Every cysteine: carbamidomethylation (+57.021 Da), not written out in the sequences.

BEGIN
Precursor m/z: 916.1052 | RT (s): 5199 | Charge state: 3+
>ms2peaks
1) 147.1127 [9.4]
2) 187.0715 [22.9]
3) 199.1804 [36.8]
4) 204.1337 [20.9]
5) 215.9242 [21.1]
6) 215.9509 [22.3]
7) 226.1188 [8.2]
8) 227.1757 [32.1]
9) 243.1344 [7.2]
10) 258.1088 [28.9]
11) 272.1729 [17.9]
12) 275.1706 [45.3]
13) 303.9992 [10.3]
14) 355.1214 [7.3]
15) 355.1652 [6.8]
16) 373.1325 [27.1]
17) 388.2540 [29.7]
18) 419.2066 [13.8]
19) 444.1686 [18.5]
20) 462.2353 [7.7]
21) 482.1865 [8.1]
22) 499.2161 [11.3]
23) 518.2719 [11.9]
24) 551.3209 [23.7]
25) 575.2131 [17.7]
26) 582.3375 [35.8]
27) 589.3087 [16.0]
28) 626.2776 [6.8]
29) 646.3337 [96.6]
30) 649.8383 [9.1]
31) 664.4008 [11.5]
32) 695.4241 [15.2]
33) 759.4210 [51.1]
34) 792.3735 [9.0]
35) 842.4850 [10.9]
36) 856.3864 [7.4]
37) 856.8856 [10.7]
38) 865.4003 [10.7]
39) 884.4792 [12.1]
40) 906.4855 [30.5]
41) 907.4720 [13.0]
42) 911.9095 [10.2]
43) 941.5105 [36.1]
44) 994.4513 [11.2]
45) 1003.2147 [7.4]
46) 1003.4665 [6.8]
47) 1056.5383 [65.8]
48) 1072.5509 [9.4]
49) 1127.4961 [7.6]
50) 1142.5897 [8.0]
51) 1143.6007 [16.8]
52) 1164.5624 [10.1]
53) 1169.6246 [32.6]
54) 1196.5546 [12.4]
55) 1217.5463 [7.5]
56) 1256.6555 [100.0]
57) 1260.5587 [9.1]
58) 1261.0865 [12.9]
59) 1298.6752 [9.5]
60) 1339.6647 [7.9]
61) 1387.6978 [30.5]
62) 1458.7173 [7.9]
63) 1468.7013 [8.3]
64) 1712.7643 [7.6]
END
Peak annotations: 199.1804 (a2), 227.1757 (b2), 272.1729 (y2), 419.2066 (y3), 518.2719 (y4), 582.3375 (y6-CH4SO), 589.3087 (y5), 646.3337 (y6), 695.4241 (y7-CH4SO), 759.4210 (y7), 792.3735 (b13(2+)), 842.4850 (y8-CH4SO), 856.8856 (b14(2+)), 906.4855 (y8), 911.9095 (b15-H2O(2+)), 994.4513 (b16(2+)), 1164.5624 (b20(2+)), 1260.5587 (y21(2+)), 1339.6647 (b11), 1468.7013 (b12), 1712.7643 (b14)
Potential peptides:
- LLESLQENHFQEDEQFLGAVM(+15.99)PR - 0.90
Molecular formula: C120H184N32O40S
Calculated monoisotopic mass: 2745.3068 Da
Matched intensity: 36%
Bonds covered: 12 of 22
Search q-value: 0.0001
Observed mass: 2745.294 Da
Order not fixed by the main ion series: E3-Q11, P22-R23
Probable co-eluting peptide: GEADAMSLDGGYLYIAGK/2 at m/z 915.93, with 147.1127 (y1), 187.0715 (b2), 204.1337 (y2), 258.1088 (b3), 275.1706 (y3), 373.1325 (b4), 388.2540 (y4), 444.1686 (b5), 551.3209 (y5), 575.2131 (b6), 664.4008 (y6), 941.5105 (y9), 1056.5383 (y10), 1169.6246 (y11), 1256.6555 (y12), 1387.6978 (y13)

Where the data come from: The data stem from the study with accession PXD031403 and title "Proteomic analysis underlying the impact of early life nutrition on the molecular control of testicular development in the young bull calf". The sample derives from Bos taurus. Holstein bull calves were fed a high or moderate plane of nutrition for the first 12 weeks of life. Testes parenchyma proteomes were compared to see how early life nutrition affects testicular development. Recorded for this sample: material: testes parenchyma. Peptides were generated by digestion with trypsin. Tandem mass spectra were obtained on Q Exactive by means of HCD fragmentation.